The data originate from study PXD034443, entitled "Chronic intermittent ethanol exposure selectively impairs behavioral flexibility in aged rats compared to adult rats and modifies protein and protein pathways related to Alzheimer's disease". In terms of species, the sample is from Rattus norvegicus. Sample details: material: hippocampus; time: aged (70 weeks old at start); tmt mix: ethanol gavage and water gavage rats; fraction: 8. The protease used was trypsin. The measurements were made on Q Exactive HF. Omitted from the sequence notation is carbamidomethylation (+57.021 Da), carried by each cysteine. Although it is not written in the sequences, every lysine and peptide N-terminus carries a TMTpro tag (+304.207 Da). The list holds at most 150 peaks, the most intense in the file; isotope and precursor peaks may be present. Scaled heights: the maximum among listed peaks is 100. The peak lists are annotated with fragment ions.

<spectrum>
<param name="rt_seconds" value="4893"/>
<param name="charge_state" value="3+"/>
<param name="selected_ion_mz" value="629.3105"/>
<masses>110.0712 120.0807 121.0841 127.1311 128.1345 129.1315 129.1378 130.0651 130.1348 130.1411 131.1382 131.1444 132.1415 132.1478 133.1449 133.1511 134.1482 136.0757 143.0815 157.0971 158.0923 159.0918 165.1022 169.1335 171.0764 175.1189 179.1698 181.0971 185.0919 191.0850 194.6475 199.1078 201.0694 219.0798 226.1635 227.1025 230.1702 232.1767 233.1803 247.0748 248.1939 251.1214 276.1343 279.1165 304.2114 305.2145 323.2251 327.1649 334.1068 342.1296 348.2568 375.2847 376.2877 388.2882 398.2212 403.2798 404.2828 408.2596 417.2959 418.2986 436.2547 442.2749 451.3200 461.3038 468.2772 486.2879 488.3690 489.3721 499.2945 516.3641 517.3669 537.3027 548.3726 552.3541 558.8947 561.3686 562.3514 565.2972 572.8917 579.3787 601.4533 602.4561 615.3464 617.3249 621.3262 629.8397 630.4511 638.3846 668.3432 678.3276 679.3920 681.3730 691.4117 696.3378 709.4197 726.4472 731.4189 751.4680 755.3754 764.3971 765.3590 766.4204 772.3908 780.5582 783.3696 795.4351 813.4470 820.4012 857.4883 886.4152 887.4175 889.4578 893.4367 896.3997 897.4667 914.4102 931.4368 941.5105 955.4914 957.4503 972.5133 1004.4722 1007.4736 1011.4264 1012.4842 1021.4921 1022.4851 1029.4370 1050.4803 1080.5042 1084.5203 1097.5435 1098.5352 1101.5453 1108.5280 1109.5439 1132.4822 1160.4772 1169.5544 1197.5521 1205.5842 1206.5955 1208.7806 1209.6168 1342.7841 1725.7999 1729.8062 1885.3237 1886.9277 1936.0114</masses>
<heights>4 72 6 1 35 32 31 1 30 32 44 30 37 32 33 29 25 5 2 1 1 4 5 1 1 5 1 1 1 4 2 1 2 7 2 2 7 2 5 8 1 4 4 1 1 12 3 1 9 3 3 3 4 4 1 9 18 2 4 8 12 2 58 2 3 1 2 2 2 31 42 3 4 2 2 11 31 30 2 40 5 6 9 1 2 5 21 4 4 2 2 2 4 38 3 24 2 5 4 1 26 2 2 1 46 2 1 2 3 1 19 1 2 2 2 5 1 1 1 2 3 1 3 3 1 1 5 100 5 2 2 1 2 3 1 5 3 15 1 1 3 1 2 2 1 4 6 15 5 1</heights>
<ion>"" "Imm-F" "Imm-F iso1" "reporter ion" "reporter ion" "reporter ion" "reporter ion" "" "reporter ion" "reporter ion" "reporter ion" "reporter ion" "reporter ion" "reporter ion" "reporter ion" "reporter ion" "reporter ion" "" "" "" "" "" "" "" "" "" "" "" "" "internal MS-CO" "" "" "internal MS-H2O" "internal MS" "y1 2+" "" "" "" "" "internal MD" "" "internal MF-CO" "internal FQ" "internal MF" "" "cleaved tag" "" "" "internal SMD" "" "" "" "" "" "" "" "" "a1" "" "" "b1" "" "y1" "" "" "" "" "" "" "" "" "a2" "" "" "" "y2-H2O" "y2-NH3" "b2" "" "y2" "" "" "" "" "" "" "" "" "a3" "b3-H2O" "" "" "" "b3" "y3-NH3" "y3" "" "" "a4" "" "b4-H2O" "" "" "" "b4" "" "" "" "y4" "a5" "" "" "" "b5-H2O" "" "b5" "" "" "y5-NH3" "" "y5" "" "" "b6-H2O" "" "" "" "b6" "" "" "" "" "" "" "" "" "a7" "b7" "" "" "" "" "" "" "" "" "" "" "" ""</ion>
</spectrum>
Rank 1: MEMSMDMFQK
Confidence in the match: confident, 99%
Molecular formula: C68[13C]14H134N14[15N]4O23S4; Precursor error: -0.3 ppm; Explained intensity: 71%; Bond coverage: 9 of 9; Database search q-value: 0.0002